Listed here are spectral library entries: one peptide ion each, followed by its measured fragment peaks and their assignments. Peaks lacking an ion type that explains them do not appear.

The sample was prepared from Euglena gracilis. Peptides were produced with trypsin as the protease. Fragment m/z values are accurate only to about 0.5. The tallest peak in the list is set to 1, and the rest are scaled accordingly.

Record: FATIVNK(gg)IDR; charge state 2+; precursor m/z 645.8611
302.12 0.09 "b3-H2O"
320.13 0.08 "b3"
403.20 0.10 "y3"
536.78 0.14 "y8++"
572.31 0.08 "y9++"
759.39 0.49 "y5"
760.40 0.28 "y5 M+1"
841.43 0.07 "y6-NH3"
858.46 1.00 "y6"
859.47 0.40 "y6 M+1"
888.48 0.07 "b7"
971.55 0.27 "y7"
972.56 0.05 "y7 M+1"
973.56 0.06 "a8"
1072.61 0.32 "y8"
1073.60 0.10 "y8 M+1"
1143.64 0.05 "y9"
Confidence: secure, 99%

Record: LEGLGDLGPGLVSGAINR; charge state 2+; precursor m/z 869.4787
272.14 0.26 "a3 or y2-NH3"
530.28 0.35 "y5"
567.25 0.32 "b6-H2O"
585.26 0.63 "b6"
617.31 0.60 "y6"
663.34 0.29 "y14++"
698.35 0.64 "b7"
716.38 0.44 "y7"
748.41 0.32 "y16++"
755.37 0.76 "b8"
983.55 0.53 "y10"
1040.58 1.00 "y11"
1041.58 0.28 "y11 M+1"
1153.67 0.28 "y12"
Confidence: secure, 99%

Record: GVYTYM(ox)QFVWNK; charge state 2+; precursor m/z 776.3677
244.10 0.20 "y2-NH3"
261.12 0.52 "y2"
320.13 0.20 "b3"
421.18 0.71 "b4"
447.20 0.62 "y3"
546.28 0.82 "y4"
566.24 0.34 "b5-H2O or y8++"
616.77 0.47 "y9++"
693.36 0.27 "y5"
698.80 0.94 "y10++"
713.26 0.41 "b6-H2O"
767.34 0.64 "p-H2O++"
821.41 0.41 "y6"
968.45 1.00 "y7"
1006.41 0.25 "b8"
1131.52 0.55 "y8"
1232.57 0.57 "y9"
Confidence: secure, 99%

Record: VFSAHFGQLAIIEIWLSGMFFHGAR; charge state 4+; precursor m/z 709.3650
529.75 1.00 "b10++"
586.29 0.62 "b11++"
587.27 0.69 "y5"
642.82 0.81 "b12++"
711.62 0.48 "y12++"
716.38 0.65 "y6-H2O or y19+++"
775.86 0.57 "y13++"
832.90 0.60 "y14++"
874.42 0.63 "b8"
924.97 0.57 "y16++"
1009.48 0.94 "y9"
1010.48 0.48 "y9 M+1"
1058.53 0.87 "b10"
1059.52 0.50 "b10 M+1"
Confidence: secure, 99%